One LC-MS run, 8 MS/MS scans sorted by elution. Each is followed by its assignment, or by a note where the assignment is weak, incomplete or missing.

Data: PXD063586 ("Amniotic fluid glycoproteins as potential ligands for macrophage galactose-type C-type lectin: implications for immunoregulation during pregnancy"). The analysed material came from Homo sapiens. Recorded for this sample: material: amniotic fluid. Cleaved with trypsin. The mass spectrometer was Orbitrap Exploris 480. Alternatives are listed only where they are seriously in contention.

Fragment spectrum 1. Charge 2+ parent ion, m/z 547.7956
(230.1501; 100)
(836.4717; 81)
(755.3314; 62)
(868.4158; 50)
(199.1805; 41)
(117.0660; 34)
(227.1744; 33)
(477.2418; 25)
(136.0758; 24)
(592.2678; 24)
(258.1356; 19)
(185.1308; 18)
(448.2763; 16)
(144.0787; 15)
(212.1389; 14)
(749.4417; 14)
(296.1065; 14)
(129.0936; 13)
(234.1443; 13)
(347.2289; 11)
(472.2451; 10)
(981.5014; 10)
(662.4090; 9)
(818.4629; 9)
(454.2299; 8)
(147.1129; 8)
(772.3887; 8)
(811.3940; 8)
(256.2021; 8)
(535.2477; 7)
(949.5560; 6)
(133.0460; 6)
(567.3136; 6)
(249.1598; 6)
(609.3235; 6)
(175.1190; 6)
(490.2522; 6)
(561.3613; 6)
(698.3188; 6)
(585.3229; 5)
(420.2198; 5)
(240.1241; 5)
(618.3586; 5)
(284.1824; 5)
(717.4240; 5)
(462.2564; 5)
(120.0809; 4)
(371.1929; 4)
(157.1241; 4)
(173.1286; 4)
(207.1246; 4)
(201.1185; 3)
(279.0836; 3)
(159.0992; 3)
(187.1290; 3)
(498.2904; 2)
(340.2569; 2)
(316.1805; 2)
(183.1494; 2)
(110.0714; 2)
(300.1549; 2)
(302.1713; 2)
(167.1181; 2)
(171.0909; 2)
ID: LLIYD[Carbamidomethyl]ASSR
Certainty: uncertain
Runners-up: none in contention
What each peak is: 755.3314 y6, 868.4158 y7, 199.1805 a2, 227.1744 b2, 136.0758 imm(Y), 592.2678 y5, 981.5014 y8, 175.1190 y1, 420.2198 y4, 340.2569 b3

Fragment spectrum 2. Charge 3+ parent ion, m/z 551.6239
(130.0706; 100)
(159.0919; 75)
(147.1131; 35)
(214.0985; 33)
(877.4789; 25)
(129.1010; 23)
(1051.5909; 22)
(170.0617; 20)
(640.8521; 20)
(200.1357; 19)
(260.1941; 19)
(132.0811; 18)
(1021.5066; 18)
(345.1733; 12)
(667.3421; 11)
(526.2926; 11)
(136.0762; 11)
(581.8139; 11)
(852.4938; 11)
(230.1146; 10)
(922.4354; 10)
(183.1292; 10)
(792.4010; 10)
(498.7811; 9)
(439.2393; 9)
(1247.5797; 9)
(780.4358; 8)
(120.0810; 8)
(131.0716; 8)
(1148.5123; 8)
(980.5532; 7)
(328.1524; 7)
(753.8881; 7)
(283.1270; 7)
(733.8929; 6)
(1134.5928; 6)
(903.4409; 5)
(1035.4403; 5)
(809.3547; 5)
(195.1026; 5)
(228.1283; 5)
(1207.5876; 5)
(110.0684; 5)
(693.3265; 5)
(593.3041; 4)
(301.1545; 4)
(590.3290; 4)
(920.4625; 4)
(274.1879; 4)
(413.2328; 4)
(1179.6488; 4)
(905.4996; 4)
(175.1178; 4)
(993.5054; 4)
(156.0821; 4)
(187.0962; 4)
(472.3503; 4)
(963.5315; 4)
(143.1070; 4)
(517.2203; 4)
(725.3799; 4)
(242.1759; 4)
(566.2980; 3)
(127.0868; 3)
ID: WWTQAQAH[Carbamidomethyl]DLVIK
Certainty: uncertain
Runners-up: WWTQAQAHD[Carbamidomethyl]LVIK (outside chance)
Positional isomers that this scan does not fully resolve.
What each peak is, taking the likeliest candidate: 159.0919 imm(W), 147.1131 y1, 129.1010 y1-H2O, 1051.5909 y9, 640.8521 y11(2+), 260.1941 y2, 345.1733 a2, 581.8139 y10-NH3(2+), 852.4938 y7, 980.5532 y8, 733.8929 y12(2+), 590.3290 y10(2+), 1179.6488 y10, 472.3503 y4, 963.5315 y8-NH3, 725.3799 y12-NH3(2+)

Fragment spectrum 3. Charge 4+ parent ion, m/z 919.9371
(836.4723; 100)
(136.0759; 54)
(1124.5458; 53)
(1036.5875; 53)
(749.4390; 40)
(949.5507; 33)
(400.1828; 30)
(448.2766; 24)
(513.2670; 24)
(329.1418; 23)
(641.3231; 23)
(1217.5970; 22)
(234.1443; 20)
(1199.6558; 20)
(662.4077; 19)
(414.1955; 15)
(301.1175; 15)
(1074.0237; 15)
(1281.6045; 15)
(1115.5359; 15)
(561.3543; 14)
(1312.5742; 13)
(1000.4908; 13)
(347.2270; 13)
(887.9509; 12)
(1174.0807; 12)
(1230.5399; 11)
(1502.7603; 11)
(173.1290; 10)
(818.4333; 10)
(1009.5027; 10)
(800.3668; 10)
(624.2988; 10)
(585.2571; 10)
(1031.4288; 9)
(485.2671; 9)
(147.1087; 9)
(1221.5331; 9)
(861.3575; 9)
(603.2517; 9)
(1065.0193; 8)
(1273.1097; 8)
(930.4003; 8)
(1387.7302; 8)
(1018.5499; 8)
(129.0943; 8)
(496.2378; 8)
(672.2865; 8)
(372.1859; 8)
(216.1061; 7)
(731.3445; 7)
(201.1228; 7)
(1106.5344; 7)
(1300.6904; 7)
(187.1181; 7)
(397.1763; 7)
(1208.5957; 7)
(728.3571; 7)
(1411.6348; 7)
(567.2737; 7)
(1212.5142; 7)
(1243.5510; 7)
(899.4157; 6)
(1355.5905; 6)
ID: VDNALQSGNSQESVTEQDSK[Carbamidomethyl]DSTYSLSSTLTLSK
Certainty: favoured
Runners-up: none in contention
What each peak is: 836.4723 y8, 136.0759 imm(Y), 1124.5458 y20(2+), 1036.5875 y10, 749.4390 y7, 949.5507 y9, 400.1828 b4, 448.2766 y4, 513.2670 b5, 329.1418 b3, 641.3231 b6, 1217.5970 y22(2+), 234.1443 y2, 1199.6558 y11, 662.4077 y6, 414.1955 int. DNAL, 1074.0237 y19(2+), 1115.5359 y20-H2O(2+), 561.3543 y5, 1312.5742 b13-H2O, 1000.4908 y18-H2O(2+), 347.2270 y3, 887.9509 y16(2+), 1174.0807 y21(2+), 1230.5399 b23-H2O(2+), 1502.7603 y14, 173.1290 int. VT-CO, 1009.5027 y18(2+), 624.2988 b6-NH3, 1065.0193 y19-H2O(2+), 1273.1097 y23-H2O(2+), 1387.7302 y13, 496.2378 b5-NH3, 372.1859 a4, 201.1228 int. VT, 1300.6904 y12, 1208.5957 y22-H2O(2+), 728.3571 b7, 1411.6348 b14-H2O, 1243.5510 b12, 899.4157 b9, 1355.5905 b25-H2O(2+)

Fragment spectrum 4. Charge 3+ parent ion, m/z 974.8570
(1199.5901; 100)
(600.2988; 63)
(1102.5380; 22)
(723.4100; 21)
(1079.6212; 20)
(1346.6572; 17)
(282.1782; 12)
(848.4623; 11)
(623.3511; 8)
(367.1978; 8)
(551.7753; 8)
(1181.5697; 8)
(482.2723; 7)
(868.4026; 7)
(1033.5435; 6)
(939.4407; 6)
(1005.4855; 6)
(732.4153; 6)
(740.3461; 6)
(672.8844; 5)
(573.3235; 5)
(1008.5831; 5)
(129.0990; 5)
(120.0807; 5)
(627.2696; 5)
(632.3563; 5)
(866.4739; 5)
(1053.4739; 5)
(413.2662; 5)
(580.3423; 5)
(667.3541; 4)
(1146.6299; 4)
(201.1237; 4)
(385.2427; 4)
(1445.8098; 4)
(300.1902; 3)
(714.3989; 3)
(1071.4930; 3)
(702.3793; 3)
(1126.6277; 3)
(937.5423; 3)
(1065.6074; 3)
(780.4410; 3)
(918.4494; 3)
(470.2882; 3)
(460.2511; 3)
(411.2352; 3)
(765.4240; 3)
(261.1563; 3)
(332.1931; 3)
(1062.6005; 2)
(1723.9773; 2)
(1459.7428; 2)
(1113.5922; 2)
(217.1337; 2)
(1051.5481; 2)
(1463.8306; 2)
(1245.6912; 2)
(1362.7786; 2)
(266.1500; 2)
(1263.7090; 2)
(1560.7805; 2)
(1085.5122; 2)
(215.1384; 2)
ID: no reliable match

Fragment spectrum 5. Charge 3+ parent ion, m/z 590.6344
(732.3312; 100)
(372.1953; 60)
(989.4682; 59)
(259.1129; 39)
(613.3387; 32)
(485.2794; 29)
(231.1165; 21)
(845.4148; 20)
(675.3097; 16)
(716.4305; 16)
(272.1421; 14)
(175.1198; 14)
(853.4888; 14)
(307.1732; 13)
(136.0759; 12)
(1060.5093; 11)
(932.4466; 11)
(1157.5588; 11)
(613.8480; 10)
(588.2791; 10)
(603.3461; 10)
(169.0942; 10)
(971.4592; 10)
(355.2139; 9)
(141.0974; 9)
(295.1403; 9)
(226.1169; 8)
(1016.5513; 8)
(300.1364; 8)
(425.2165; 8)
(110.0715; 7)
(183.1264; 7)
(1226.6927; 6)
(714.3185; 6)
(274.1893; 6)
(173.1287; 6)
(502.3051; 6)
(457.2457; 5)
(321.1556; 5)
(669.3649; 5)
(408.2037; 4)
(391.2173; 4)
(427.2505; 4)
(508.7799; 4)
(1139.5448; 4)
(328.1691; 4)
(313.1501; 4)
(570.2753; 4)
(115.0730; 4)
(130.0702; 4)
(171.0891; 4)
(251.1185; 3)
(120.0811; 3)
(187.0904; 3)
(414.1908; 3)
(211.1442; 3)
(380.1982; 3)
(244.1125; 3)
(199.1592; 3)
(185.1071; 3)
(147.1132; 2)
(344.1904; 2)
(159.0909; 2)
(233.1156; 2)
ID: [Delta:H(2)C(2)]-TMLLQPAGSLGSYSYR
Certainty: probable
Runners-up: none in contention
What each peak is: 732.3312 y6, 372.1953 b3, 989.4682 y9, 259.1129 b2, 613.3387 b5, 485.2794 b4, 231.1165 a2, 845.4148 y7, 675.3097 y5, 175.1198 y1, 136.0759 imm(Y), 1060.5093 y10, 932.4466 y8, 1157.5588 y11, 588.2791 y4, 971.4592 y9-H2O, 226.1169 int. QP, 425.2165 y3, 714.3185 y6-H2O, 321.1556 y2-NH3, 1139.5448 y11-H2O, 313.1501 int. PAGS

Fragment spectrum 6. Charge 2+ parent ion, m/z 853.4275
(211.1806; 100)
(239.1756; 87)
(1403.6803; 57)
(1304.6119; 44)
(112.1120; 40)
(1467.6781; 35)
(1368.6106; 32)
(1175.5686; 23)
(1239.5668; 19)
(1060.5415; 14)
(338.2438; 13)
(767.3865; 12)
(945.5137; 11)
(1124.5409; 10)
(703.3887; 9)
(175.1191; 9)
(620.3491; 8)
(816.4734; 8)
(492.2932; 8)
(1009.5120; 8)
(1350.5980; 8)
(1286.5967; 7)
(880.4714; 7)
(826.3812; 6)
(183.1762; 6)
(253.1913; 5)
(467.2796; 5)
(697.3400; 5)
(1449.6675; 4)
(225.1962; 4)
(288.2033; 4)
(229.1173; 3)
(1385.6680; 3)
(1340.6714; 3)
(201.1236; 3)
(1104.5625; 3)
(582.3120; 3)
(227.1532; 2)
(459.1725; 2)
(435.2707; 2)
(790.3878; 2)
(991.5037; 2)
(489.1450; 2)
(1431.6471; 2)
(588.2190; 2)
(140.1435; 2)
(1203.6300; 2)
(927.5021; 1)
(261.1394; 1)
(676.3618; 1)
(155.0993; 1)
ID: [Delta:H(2)C(2)]-VLVEDDEIM[Oxidation]QGFIR
Certainty: probable
Runners-up: none in contention
What each peak is: 211.1806 a2, 239.1756 b2, 1403.6803 y12-CH4SO, 1304.6119 y11-CH4SO, 1467.6781 y12, 1368.6106 y11, 1175.5686 y10-CH4SO, 1239.5668 y10, 1060.5415 y9-CH4SO, 338.2438 b3, 767.3865 y6, 945.5137 y8-CH4SO, 1124.5409 y9, 703.3887 y6-CH4SO, 175.1191 y1, 620.3491 y5, 816.4734 y7-CH4SO, 492.2932 y4, 1009.5120 y8, 1350.5980 y11-H2O, 880.4714 y7, 826.3812 b7, 697.3400 b6, 1449.6675 y12-H2O, 288.2033 y2, 229.1173 int. VE, 201.1236 int. VE-CO, 582.3120 b5, 459.1725 int. VEDD, 435.2707 y3, 991.5037 y8-H2O, 489.1450 int. EDDE

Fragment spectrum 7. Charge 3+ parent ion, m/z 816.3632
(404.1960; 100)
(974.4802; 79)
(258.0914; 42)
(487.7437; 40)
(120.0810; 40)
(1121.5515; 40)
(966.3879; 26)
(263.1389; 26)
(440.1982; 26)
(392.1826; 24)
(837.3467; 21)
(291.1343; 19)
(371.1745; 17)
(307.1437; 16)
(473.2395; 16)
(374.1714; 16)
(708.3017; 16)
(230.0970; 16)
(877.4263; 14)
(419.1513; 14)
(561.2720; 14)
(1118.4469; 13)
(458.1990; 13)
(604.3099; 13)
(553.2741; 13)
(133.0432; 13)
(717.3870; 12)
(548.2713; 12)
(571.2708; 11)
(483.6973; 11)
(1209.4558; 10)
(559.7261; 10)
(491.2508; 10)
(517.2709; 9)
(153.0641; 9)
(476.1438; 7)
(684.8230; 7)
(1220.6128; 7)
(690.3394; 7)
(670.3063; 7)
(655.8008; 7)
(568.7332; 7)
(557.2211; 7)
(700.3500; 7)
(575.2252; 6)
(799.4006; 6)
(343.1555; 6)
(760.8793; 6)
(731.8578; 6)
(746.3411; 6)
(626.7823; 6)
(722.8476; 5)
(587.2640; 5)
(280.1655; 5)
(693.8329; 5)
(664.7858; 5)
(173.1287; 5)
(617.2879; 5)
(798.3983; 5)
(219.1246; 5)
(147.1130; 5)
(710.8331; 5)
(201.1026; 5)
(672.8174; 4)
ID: [Delta:H(2)C(2)]-TYTVGC[Carbamidomethyl]EEC[Carbamidomethyl]TVFPC[Carbamidomethyl]LSIPC[Carbamidomethyl]K
Certainty: probable
Runners-up: none in contention
What each peak is: 404.1960 y3, 974.4802 y8, 258.0914 int. PC[Carbamidomethyl], 487.7437 y8(2+), 120.0810 imm(F), 1121.5515 y9, 966.3879 b8, 263.1389 a2, 392.1826 b3, 837.3467 b7, 291.1343 b2, 371.1745 int. PC[Carbamidomethyl]L, 307.1437 y2, 473.2395 b4-H2O, 374.1714 b3-H2O, 708.3017 b6, 230.0970 int. PC[Carbamidomethyl]-CO, 877.4263 y7, 561.2720 y9(2+), 604.3099 y5, 133.0432 imm(C(cam)), 548.2713 b5, 1209.4558 b10-H2O, 491.2508 b4, 476.1438 int. GC[Carbamidomethyl]EE, 1220.6128 y10, 147.1130 y1

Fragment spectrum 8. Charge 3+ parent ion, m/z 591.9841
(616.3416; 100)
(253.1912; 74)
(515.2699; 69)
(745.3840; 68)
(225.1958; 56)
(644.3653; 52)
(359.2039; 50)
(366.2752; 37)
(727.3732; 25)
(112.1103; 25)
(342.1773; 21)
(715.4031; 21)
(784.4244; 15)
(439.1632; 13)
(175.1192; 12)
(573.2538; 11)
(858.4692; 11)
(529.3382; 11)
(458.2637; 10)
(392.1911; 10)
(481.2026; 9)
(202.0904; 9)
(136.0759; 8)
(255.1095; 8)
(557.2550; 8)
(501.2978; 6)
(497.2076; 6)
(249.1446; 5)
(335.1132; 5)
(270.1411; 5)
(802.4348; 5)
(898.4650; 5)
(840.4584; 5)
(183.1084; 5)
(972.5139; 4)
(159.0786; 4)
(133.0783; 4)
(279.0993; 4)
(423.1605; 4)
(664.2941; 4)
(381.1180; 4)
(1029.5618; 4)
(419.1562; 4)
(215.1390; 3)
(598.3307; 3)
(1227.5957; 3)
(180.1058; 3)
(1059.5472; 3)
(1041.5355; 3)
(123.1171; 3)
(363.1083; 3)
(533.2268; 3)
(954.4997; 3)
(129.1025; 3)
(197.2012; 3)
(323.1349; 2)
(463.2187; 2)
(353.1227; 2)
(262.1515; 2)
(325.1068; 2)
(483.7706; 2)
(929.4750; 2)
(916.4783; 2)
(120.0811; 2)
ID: [Delta:H(2)C(2)]-LLIYDASNLETGVPSR
Certainty: probable
Runners-up: none in contention
What each peak is: 616.3416 y6, 253.1912 b2, 745.3840 y7, 225.1958 a2, 644.3653 b5, 359.2039 y3, 366.2752 b3, 727.3732 y7-H2O, 112.1103 a1, 342.1773 y3-NH3, 715.4031 b6, 784.4244 b7-H2O, 175.1192 y1, 858.4692 y8, 529.3382 b4, 136.0759 imm(Y), 249.1446 y5-H2O(2+), 802.4348 b7, 898.4650 b8-H2O, 840.4584 y8-H2O, 972.5139 y9, 279.0993 int. YD, 1029.5618 b9, 598.3307 y6-H2O, 1227.5957 y12-H2O, 180.1058 y3(2+), 1059.5472 y10, 1041.5355 y10-H2O, 954.4997 y9-H2O, 463.2187 int. IYDA, 262.1515 y2, 916.4783 b8